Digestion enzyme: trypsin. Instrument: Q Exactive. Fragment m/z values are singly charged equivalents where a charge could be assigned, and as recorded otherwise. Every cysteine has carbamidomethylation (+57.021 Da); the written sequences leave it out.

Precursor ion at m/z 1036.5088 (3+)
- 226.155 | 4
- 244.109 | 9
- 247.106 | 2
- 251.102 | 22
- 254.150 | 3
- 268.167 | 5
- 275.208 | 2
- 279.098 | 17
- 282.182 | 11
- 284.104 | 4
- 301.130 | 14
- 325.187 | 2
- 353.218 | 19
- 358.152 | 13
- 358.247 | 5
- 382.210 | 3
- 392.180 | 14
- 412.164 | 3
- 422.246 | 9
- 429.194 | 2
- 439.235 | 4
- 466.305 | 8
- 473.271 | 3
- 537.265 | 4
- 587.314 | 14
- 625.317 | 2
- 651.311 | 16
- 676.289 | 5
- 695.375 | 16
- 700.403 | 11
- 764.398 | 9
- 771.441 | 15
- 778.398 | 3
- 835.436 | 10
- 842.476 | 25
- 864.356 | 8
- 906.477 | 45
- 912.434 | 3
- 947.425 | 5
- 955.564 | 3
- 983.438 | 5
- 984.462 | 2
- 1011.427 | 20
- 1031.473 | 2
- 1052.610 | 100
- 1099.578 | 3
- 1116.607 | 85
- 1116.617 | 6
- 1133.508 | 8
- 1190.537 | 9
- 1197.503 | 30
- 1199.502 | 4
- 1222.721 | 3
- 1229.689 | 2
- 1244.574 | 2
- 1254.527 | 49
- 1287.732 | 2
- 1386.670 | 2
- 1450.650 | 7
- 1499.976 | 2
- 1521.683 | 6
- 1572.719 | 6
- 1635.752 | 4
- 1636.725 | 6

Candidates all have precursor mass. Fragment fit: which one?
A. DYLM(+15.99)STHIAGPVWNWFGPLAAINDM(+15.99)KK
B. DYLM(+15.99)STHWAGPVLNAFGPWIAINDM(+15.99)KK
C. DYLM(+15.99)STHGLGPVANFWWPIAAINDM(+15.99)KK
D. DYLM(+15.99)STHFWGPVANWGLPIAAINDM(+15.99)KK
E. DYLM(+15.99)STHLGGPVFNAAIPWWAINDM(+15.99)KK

Candidate D: DYLM(+15.99)STHFWGPVANWGLPIAAINDM(+15.99)KK. The b and y ions that match come to 12 for A, 9 for B, 11 for C, 19 for D and 9 for E.

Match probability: 99%
Peak identities:
- 244.109: WG internal
- 251.102: a2
- 254.150: GPV internal
- 268.167: PVA internal
- 275.208: y2
- 279.098: b2
- 282.182: PIA internal
- 301.130: NW internal
- 325.187: GPVA internal
- 353.218: PIAA internal
- 358.152: NWG internal
- 358.247: y3-CH4SO
- 382.210: PVAN internal
- 392.180: b3
- 422.246: y3
- 466.305: PIAAI internal
- 473.271: y4-CH4SO
- 537.265: y4
- 587.314: y5-CH4SO
- 651.311: y5
- 676.289: b11^2
- 700.403: y6-CH4SO
- 764.398: y6
- 771.441: y7-CH4SO
- 835.436: y7
- 842.476: y8-CH4SO
- 864.356: b7
- 906.477: y8
- 947.425: b8-CH4SO
- 955.564: y9-CH4SO
- 1011.427: b8
- 1052.610: y10-CH4SO
- 1099.578: y10-NH3
- 1116.607: y10
- 1133.508: b9-CH4SO
- 1197.503: b9
- 1222.721: y12-CH4SO
- 1229.689: y11
- 1254.527: b10
- 1450.650: b12
- 1521.683: b13
- 1635.752: b14